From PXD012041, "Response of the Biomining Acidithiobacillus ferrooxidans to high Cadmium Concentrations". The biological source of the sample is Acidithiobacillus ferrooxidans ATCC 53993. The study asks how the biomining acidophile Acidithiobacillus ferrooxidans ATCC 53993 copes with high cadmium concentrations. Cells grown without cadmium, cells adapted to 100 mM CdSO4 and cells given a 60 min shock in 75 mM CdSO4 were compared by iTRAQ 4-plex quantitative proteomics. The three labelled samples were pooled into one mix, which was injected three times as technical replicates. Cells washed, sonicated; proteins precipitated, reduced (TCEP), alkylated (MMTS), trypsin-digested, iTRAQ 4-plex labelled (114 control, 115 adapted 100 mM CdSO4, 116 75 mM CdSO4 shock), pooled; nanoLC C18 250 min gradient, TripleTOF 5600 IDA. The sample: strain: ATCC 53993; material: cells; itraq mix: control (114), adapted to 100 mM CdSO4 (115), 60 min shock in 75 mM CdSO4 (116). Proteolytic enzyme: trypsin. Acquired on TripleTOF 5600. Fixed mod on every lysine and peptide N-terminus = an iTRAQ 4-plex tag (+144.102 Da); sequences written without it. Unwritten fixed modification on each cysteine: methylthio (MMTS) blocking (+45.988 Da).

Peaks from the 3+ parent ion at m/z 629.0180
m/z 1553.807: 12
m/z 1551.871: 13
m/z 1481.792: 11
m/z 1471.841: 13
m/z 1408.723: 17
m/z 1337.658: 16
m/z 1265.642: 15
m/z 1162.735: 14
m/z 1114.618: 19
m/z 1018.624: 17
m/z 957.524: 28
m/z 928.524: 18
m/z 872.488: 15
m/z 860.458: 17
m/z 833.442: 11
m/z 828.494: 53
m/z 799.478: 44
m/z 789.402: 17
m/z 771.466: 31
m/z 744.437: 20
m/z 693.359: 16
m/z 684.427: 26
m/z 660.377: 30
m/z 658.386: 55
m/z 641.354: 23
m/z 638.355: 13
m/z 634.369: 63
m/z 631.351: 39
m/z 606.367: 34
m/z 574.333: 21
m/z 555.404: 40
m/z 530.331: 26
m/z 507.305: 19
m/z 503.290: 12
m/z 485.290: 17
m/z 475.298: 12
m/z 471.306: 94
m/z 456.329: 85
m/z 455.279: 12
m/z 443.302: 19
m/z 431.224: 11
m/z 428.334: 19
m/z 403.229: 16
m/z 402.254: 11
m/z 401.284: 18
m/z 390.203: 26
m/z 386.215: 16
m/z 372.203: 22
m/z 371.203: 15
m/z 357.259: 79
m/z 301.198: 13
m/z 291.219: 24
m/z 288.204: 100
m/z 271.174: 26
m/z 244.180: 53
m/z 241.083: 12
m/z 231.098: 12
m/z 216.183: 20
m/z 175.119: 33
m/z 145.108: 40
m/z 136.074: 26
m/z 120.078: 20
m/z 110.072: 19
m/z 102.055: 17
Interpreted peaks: 175.12 is y1, 288.20 is y2, 401.28 is y3, 530.33 is y4, 658.39 is y5, 771.47 is y6, 828.49 is y7, 957.52 is y8, 244.18 is b1, 357.26 is b2, 456.33 is b3, 555.40 is b4, 799.48 is b6, 928.52 is b7, 271.17 is y2-17, 641.35 is y5-17, 216.18 is a1, 428.33 is a3, 102.06 is imm. E, 145.11 is intact tag
Top hit: VLVVEDEEGIQELLR (99%)
PTMs: only the fixed ones
Monoisotopic mass: 1884.0326 Da
Precursor error: -0.2 ppm
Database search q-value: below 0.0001
Protein: Phosphate regulon transcriptional regulatory protein PhoB (phoB, A0A2W1K745)
Position in protein: 10-24
Taxon: Acidithiobacillus ferrooxidans
Observed mass: 1884.032 Da